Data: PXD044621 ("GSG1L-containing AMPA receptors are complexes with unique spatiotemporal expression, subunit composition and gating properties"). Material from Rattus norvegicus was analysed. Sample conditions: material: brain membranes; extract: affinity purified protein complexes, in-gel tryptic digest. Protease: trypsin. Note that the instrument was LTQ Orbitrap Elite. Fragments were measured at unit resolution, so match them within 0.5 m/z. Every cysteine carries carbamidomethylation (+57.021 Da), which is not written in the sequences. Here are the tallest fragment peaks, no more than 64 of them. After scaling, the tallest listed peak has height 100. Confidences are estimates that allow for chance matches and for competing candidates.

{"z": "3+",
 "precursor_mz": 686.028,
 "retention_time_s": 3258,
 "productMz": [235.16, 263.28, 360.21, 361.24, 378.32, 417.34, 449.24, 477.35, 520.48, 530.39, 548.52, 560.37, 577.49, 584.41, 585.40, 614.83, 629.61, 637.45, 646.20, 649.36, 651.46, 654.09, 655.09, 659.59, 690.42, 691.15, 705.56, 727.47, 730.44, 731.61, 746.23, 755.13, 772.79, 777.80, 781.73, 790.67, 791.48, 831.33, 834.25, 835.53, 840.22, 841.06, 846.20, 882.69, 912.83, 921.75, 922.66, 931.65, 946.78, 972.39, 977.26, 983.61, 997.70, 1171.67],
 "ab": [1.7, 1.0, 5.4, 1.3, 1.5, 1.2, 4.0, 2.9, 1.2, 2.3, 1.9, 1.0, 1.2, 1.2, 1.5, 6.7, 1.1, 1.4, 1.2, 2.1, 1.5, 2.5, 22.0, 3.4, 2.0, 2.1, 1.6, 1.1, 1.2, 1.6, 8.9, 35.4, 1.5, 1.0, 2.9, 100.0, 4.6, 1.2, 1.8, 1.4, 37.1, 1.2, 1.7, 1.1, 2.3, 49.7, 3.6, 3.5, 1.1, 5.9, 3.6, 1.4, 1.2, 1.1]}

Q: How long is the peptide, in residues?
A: The peptide has 19 residues.

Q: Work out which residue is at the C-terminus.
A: Residue: lysine (K).

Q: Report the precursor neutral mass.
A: 2055.062 Da, the result of (m/z minus 1.00728) times 3.

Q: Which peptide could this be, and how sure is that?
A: LTYVAEAPDLTQGLSNVHK (99%)

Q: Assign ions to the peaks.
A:
y12++ 655.09
y13++ 690.42
y14++ 755.13
y15++ 790.67
y16++ 840.22
y17++ 921.75
y17+++ 614.83
y18++ 972.39
b4 477.35
b3-H2O 360.21
b5-H2O 530.39
a4 449.24
a6 649.36
y14-H2O++ or y14-NH3++ 746.23
b3-H2O isotope 361.24

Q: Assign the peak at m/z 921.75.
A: For m/z 921.75, the assignment is y17++: the last 17 residues (YVAEAPDLTQGLSNVHK), charge 2+.

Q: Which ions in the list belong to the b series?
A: b4.